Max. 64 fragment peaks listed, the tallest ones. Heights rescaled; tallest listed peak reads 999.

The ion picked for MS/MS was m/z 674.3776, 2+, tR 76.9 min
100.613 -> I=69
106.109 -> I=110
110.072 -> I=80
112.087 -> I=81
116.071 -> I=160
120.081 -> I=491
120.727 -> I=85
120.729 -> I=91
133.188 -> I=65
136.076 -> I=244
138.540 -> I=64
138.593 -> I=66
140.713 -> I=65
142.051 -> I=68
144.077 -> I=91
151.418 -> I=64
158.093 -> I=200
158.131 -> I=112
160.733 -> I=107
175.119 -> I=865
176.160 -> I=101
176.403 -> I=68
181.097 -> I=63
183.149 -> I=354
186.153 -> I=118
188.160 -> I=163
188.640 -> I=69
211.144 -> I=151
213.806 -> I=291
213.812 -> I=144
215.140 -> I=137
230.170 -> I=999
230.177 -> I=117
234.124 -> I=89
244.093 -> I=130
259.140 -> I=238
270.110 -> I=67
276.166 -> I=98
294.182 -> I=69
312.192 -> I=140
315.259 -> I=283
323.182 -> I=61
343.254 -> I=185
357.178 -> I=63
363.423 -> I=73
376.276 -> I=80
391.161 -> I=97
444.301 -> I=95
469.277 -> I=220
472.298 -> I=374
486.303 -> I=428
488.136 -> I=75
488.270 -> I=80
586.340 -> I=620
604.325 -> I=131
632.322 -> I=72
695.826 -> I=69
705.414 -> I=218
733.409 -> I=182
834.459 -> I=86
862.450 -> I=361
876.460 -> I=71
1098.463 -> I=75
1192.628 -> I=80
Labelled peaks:
175.119,y1
276.166,y2
486.303,y4
876.460,y7
343.254,b1
472.298,b2
586.340,b3
733.409,b4
862.450,b5
158.093,y1-NH3
259.140,y2-NH3
469.277,y4-NH3
315.259,a1
444.301,a2
705.414,a4
834.459,a5
183.149,internal-PL-CO
211.144,internal-PL
215.140,internal-LT
244.093,internal-EN
294.182,internal-PLT-H2O
312.192,internal-PLT
391.161,internal-ENF
112.087,imm(R-NH3)
120.081,imm(F)
230.170,whole tag
Possible identities:
1) (+229.16)-LENFEPLTR - high
PTMs: a TMT 6/10/11-plex tag on the N-terminus
Molecular formula: C58[13C]4H99N14[15N]O18
Theoretical neutral mass: 1346.7397 Da
Precursor error: +0.7 ppm
Explained intensity: 66%
Bonds covered: 7 of 8
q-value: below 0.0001
Taxon: Drosophila melanogaster
Neutral mass: 1346.741 Da
Residues whose order the peaks leave open: P6-L7

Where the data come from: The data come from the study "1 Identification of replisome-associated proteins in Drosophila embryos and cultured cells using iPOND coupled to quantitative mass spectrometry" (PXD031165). Taxon: Drosophila melanogaster. Conditions of this sample: material: whole embryos; time: 3-5 h after egg laying (post-MZT); extract: iPOND streptavidin pull-down of EdU-labelled nascent chromatin; multiplexed conditions: EdU pulse and thymidine chase replicates. The proteins had been digested by trypsin. Fragmented using HCD.